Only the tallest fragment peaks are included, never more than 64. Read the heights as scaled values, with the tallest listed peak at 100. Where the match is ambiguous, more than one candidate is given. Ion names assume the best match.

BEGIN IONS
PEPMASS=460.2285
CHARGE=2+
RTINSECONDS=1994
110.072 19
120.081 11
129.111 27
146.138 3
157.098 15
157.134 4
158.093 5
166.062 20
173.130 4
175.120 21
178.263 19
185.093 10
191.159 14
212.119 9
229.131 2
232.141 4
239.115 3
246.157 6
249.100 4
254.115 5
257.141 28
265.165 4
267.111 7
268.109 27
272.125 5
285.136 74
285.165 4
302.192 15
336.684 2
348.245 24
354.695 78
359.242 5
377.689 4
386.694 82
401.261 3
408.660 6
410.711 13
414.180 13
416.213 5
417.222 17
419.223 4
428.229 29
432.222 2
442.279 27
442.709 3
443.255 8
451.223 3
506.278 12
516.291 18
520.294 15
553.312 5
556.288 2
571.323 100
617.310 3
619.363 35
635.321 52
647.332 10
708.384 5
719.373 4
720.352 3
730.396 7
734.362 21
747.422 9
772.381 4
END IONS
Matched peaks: 175.120 = y1+, 246.157 = y2+, 359.242 = y3+, 506.278 = y4+, 635.321 = y5+, 772.381 = y6+, 386.694 = y6++, 285.136 = b2+, 414.180 = b3+, 158.093 = y1-NH3+, 229.131 = y2-NH3+, 442.279 = y4-CH4SO+, 571.323 = y5-CH4SO+, 617.310 = y5-H2O+, 708.384 = y6-CH4SO+, 354.695 = y6-CH4SO++, 377.689 = y6-H2O++, 257.141 = a2+, 428.229 = precursor-CH4SO++, 451.223 = precursor-H2O++, 110.072 = Imm-H, 120.081 = Imm-F
Possible peptides:
1. FHEM(+15.99)IAR (near certain, 99%)
PTMs: oxidation on M4 | Molecular formula: C40H62N12O11S | Explained intensity: 58% | Bond coverage: 6 of 6 | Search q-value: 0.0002 | Neutral mass: 918.442 Da

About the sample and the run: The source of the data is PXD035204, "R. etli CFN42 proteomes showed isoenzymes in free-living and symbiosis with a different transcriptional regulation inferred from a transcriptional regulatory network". The sample derives from Rhizobium etli CFN 42. The sample: strain: CFN42; material: bacteroids from root nodules; setting: symbiosis with Phaseolus vulgaris; time: 18 days post-inoculation. Proteolysis: trypsin. Instrument: LTQ (fragmentation by HCD).